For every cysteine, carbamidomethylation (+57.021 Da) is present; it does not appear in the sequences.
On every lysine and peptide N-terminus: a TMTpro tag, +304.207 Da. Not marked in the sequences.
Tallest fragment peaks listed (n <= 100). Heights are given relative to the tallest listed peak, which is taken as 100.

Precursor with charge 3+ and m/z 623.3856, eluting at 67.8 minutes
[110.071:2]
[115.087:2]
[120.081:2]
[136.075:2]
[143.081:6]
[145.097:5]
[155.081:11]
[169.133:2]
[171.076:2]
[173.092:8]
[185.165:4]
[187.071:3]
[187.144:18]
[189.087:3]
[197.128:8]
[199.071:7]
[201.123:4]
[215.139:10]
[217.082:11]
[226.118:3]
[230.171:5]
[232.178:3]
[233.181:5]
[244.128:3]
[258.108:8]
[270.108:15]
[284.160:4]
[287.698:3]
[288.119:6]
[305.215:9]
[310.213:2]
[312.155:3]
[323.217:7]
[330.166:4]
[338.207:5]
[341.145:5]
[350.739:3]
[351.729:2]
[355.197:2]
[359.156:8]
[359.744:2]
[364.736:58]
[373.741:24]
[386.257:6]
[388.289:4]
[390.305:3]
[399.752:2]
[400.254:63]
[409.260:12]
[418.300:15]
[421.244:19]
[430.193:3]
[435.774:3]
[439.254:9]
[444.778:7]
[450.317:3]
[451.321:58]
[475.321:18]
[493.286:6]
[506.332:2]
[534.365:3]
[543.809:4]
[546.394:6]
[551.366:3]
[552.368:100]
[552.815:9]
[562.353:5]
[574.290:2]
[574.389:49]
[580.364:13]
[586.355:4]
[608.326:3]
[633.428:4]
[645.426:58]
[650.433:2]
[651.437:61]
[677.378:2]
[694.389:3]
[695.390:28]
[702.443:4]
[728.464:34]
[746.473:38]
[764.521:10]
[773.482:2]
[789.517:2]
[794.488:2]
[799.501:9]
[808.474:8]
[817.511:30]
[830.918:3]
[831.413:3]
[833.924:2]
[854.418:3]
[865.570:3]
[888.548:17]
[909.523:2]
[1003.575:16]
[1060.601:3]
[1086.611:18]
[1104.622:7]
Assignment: IGVATAADTLVTK
Certainty: 0.99
Modifications: only the fixed ones
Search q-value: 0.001
Protein match: Palmitoyl-protein thioesterase ABHD10, mitochondrial (ABHD10, Q9NUJ1)
Organism: Homo sapiens
Order not shown by the fragments: none
Assignments: y1+ = 451.321 | y2+ = 552.368 | y3+ = 651.437 | y4+ = 764.521 | y5+ = 865.570 | b1+ = 418.300 | b2+ = 475.321 | b3+ = 574.389 | b4+ = 645.426 | b5+ = 746.473 | b6+ = 817.511 | b7+ = 888.548 | b8+ = 1003.575 | b9+ = 1104.622 | y3-H2O+ = 633.428 | b5-H2O+ = 728.464 | b6-H2O+ = 799.501 | b9-H2O+ = 1086.611 | a1+ = 390.305 | a3+ = 546.394 | a6+ = 789.517 | int. AA-CO = 115.087 | int. AA = 143.081 | int. AT-CO = 145.097 | int. AT-H2O = 155.081 | int. AT = 173.092 | int. AD = 187.071 | int. TL-CO = 187.144 | int. DT-CO = 189.087 | int. TL-H2O = 197.128 | int. DT-H2O = 199.071 | int. VT = 201.123 | int. TL = 215.139 | int. DT = 217.082 | int. ATA-H2O = 226.118 | int. ATA = 244.128 | int. AAD = 258.108 | int. ADT-H2O = 270.108 | int. ADT = 288.119 | int. DTL-H2O = 312.155 | int. DTL = 330.166 | int. TAAD = 359.156 | whole tag = 305.215

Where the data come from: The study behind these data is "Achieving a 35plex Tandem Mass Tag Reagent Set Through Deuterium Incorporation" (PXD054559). This sample is of Homo sapiens origin. Experimental condition: material: cells. The proteins underwent trypsin digestion. Fragmentation was done with HCD.